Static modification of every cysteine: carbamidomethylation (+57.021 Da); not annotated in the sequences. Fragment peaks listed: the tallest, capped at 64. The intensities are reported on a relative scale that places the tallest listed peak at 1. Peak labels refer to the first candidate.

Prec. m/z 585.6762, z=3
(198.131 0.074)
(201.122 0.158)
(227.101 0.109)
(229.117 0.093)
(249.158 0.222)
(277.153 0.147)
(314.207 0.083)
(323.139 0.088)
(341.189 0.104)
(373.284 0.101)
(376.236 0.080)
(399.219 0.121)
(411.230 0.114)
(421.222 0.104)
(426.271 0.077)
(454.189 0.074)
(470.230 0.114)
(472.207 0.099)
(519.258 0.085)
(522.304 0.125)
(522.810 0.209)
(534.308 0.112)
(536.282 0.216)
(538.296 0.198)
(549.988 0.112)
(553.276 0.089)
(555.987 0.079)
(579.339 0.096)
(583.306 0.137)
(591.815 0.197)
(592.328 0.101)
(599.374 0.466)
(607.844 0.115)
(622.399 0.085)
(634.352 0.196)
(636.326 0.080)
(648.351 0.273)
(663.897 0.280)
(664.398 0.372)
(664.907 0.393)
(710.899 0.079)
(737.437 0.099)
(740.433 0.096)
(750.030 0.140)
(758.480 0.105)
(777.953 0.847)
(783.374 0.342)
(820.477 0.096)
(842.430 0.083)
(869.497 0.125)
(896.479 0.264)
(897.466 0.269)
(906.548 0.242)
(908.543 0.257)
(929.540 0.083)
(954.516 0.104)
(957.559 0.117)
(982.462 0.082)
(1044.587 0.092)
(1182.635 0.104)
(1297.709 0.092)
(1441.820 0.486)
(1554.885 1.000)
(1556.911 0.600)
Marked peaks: [(201.12, "b2"), (314.21, "b3"), (373.28, "y3"), (411.23, "b4-H2O"), (522.30, "y9²⁺"), (599.37, "y5"), (663.90, "y12²⁺"), (664.40, "y12²⁺ 13C"), (777.95, "y14²⁺"), (906.55, "y8"), (1441.82, "y13"), (1554.89, "y14")]
Best hit: TVIDLGIHGLHPELIK
Est. probability: 0.90
Could also be: none
Modified residues: none | Monoisotopic mass: 1754.0091 Da | Precursor mass error: -1.3 ppm | Intensity explained: 36% | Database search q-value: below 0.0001 | Species: Flavobacterium johnsoniae | Residues whose order the peaks leave open: T1-V2, L5-I7, G9-H11, P12-E13, L14-K16

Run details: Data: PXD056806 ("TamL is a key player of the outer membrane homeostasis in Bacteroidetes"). Organism of origin: Flavobacterium johnsoniae. Experimental condition: medium: CYE medium. Enzymatic digestion was performed using trypsin. Spectrometer: timsTOF Pro.